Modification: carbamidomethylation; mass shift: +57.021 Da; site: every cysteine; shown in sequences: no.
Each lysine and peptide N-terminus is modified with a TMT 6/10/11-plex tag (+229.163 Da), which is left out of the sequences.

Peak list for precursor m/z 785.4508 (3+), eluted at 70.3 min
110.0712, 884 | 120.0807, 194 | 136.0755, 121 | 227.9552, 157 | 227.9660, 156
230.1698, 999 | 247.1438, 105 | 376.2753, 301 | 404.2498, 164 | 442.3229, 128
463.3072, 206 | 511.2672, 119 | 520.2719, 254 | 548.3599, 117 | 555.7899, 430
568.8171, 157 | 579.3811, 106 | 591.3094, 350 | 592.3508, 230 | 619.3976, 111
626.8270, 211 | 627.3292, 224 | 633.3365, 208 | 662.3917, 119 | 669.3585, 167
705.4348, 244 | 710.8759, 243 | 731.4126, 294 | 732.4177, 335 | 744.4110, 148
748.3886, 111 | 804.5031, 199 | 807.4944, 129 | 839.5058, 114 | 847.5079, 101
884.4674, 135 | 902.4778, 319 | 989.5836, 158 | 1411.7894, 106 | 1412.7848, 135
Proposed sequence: LVHLDSQNEATIVIESK
ID confidence: firm
Modified residues: only the fixed ones
Calculated mass: 2353.3259 Da
Explained intensity: 44%
Bond coverage: 10 of 16
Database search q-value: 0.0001
Stretches of unproven order: L1-V2, L4-D5, S6-N8, A10-I12
Peak annotations:
110.0712, 884 = H immonium | 120.0807, 194 = none | 136.0755, 121 = none | 227.9552, 157 = none | 227.9660, 156 = none
230.1698, 999 = cleaved tag | 247.1438, 105 = none | 376.2753, 301 = y1+ | 404.2498, 164 = b5++ | 442.3229, 128 = b2+
463.3072, 206 = y2+ | 511.2672, 119 = none | 520.2719, 254 = none | 548.3599, 117 = none | 555.7899, 430 = none
568.8171, 157 = b8++ | 579.3811, 106 = b3+ | 591.3094, 350 = none | 592.3508, 230 = y3+ | 619.3976, 111 = none
626.8270, 211 = none | 627.3292, 224 = none | 633.3365, 208 = b9++ | 662.3917, 119 = none | 669.3585, 167 = none
705.4348, 244 = y4+ | 710.8759, 243 = none | 731.4126, 294 = none | 732.4177, 335 = none | 744.4110, 148 = none
748.3886, 111 = none | 804.5031, 199 = y5+ | 807.4944, 129 = b5+ | 839.5058, 114 = none | 847.5079, 101 = none
884.4674, 135 = none | 902.4778, 319 = none | 989.5836, 158 = none | 1411.7894, 106 = none | 1412.7848, 135 = none

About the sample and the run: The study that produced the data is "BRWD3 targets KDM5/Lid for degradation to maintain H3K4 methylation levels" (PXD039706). Origin (species): Drosophila melanogaster. The sample: material: embryos; time: 18-24 h after egg laying; extract: anti-HA immunoprecipitation; mixed conditions: BRWD3-HA IP and Oregon-R control IP, 3 replicates each. Proteolysis: trypsin. Fragment spectra were generated by HCD and measured on Orbitrap Fusion.